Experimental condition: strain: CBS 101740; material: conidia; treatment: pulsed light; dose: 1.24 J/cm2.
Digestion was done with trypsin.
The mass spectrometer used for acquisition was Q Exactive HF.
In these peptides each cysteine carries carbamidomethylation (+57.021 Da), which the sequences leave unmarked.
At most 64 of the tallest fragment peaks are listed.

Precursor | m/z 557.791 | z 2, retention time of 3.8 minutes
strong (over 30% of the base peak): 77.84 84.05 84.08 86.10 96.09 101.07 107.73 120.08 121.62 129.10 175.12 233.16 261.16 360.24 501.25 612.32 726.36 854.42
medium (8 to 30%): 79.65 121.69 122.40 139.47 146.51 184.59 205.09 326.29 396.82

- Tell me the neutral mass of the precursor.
  The m/z less the proton mass (1.00728), all multiplied by 2, is 1113.567 Da.

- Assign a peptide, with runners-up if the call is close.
  LFQNHDGKR
Conf.: very high, 99%

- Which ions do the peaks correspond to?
  y1 +R = 175.12 | y3 +GK = 360.24 | y5 +HD = 612.32 | y6 +N = 726.36 | y7 +Q = 854.42 | y8^2+ +F = 501.25 | b2 +LF = 261.16 | a2 = 233.16 | immonium Q-NH3 = 84.05 | immonium K-NH3 = 84.08 | immonium L/I = 86.10 | immonium Q = 101.07 | immonium F = 120.08

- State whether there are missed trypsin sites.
  Number missed: 1, directly after K8.

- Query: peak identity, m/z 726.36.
  m/z 726.36, ion y6, the last 6 residues (NHDGKR), charge 1+.